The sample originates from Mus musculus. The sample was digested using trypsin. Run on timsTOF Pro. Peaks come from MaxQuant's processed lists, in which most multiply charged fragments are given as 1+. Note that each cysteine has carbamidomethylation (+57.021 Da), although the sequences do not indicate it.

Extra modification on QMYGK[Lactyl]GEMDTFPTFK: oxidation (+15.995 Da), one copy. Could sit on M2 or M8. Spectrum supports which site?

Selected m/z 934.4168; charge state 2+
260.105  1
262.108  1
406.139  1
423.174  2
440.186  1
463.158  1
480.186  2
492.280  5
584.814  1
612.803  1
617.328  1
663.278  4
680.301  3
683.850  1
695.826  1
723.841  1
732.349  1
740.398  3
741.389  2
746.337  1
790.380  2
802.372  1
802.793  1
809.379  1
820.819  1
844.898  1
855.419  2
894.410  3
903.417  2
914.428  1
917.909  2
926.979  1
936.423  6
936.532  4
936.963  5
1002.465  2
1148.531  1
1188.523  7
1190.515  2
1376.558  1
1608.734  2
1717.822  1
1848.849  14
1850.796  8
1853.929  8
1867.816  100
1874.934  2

Modification at M8 explains b(5) at 680.301, y(10) at 1188.523 and y(13) at 1608.734; modification at M2 does not. The modification is placed on M8, which gives QMYGK[Lactyl]GEM[Oxidation]DTFPTFK.

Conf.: good
Peak labels: y(4) 492.280, y(6) 740.398, y(7) 855.419, y(8) 1002.465, y(10) 1188.523, y(13) 1608.734, b(2) 260.105, b(3) 423.174, b(4) 480.186, b(5) 680.301, b(11) 1376.558, b(3)-NH3 406.139, b(4)-NH3 463.158, b(5)-NH3 663.278, precursor 1867.816